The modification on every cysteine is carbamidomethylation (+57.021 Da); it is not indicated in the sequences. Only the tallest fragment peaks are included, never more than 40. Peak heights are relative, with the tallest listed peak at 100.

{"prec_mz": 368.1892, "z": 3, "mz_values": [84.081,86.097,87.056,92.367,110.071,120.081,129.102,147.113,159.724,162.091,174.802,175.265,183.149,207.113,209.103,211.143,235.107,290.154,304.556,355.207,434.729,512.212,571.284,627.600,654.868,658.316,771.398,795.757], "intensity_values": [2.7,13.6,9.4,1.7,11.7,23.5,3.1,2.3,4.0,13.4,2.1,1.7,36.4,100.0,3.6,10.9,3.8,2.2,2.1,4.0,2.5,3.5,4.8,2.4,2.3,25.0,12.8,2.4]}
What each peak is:
147.113	y1 +K
355.207	y3 +HA
571.284	y5 +SE
658.316	y6 +S
771.398	y7 +L
434.729	y8(2+) +P
290.154	y8(3+)
235.107	b2 +SF
129.102	y1-H2O
207.113	a2
183.149	internal PL-CO
209.103	internal HA
211.143	internal PL
84.081	imm. K-NH3
86.097	imm. L/I
110.071	imm. H
120.081	imm. F
Proposed sequence: SFPLSSEHAK
Confidence in the match: confident
Modified residues: none; Elemental formula: C49H75N13O16; Monoisotopic mass: 1101.5455 Da; Matched intensity: 85%; Bonds covered: 6 of 9; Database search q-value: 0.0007; From protein: Cadherin-2 (CDH2, P19022); Residues: 92-101; Neutral mass: 1101.546 Da; Residues the ladder does not order: S1-F2, S6-E7, H8-A9

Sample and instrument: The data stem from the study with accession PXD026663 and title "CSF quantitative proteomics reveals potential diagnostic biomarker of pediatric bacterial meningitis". The analysed material came from Homo sapiens. The digesting enzyme was trypsin. Tandem mass spectra were obtained on Q Exactive. The software merged each recognised isotope cluster into one peak at charge 1.